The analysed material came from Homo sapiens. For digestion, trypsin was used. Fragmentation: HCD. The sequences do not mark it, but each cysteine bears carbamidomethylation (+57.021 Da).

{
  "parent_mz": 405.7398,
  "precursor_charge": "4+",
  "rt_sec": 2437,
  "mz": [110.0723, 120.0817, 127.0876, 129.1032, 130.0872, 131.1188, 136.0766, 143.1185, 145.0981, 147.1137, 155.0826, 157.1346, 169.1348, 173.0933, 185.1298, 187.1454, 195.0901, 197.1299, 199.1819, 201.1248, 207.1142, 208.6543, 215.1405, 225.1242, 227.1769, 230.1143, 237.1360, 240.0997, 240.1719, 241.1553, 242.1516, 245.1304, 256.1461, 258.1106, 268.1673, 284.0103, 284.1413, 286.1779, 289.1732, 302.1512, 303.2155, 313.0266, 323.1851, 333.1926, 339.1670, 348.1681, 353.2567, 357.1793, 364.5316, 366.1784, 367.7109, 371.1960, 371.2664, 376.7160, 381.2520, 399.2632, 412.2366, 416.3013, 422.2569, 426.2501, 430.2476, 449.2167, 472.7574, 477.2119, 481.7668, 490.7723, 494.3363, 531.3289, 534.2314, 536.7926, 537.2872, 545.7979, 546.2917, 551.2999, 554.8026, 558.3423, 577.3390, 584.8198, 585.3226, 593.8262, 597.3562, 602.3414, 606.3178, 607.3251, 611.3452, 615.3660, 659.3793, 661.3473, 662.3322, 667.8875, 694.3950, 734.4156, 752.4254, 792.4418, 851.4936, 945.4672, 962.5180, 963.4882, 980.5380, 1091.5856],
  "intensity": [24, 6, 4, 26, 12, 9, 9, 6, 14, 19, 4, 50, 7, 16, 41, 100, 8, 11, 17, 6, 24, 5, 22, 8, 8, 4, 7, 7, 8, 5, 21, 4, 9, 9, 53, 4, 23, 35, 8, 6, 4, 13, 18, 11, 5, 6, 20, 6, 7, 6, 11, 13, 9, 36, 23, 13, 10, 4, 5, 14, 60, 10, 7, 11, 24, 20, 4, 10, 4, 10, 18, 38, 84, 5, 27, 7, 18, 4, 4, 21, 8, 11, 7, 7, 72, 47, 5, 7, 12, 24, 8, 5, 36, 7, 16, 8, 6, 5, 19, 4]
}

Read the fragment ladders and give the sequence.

With m/z 405.7398 and charge 4+, the precursor has a neutral mass of 1618.930 Da.

y ions in order from the C-terminus, measured from water plus a proton (19.018):
y1 147.1137: +128.0959 = K
y2 333.1926: +186.0789 = W
y3 430.2476: +97.0550 = P
y4 558.3423: +128.0947 = K
y5 615.3660: +57.0237 = G
y6 752.4254: +137.0594 = H
y7 851.4936: +99.0682 = V
y8 980.5380: +129.0444 = possibly E
MH+ minus the last y ion: 639.40 = a stretch that the mass alone does not identify

b ions read from the N-terminal end; the starting point is a proton (1.007):
b2 185.1298: +184.1225 = a gap that may be A + L/I (this step gives no order)
b3 286.1779: +101.0481 = T
b4 399.2632: +113.0853 = L/I

From b 399.2632, y 980.5380 and the neutral mass: 241.14 = a gap that may be L/I + Q (this step gives no order)

Partial sequence: <184.1225>TL<241.14><129.0444>VHGKPWK. L = Leu or Ile.

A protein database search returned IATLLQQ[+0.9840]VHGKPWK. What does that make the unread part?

184.1225 Da is IA, whose residues add up to 184.121.
241.14 Da is LQ, whose residues add up to 241.143.
129.0444 Da is Q[+0.9840], whose residues add up to 129.043.
Peptide mass: 1618.920 Da (calculated).

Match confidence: 0.99
Ions assigned: int(TL-CO) = 187.1454; y9-NH3++ = 546.2917; y10++ = 611.3452; y3 = 430.2476; b3-H2O = 268.1673; a2 = 157.1346; y5 = 615.3660; b2 = 185.1298; y6 = 752.4254; y6++ = 376.7160; b3 = 286.1779; y9++ = 554.8026; y1-H2O = 129.1032; y3-NH3++ = 207.1142; y11++ = 667.8875; immonium H = 110.0723; b4-H2O = 381.2520; int(PW) = 284.1413; int(TL) = 215.1405; int(LQ) = 242.1516; y8++ = 490.7723; y1 = 147.1137; y8 = 980.5380; int(HGK) = 323.1851; int(LL-CO) = 199.1819; int(AT) = 173.0933; y7 = 851.4936; y7++ = 426.2501; int(AT-CO) = 145.0981; int(LQQ[+0.9840]) = 371.1960; b4 = 399.2632; y1-NH3 = 130.0872; int(TL-H2O) = 197.1299; y2 = 333.1926; y3-H2O = 412.2366; int(QQ[+0.9840]) = 258.1106; int(PW-CO) = 256.1461; a4 = 371.2664; int(HG) = 195.0901; int(LL) = 227.1769; y4 = 558.3423; int(VH) = 237.1360; int(QQ[+0.9840]V) = 357.1793; int(Q[+0.9840]VH) = 366.1784; y11-NH3++ = 659.3793; int(VHGK) = 422.2569; b5-H2O = 494.3363; int(QQ[+0.9840]-CO) = 230.1143; int(AT-H2O) = 155.0826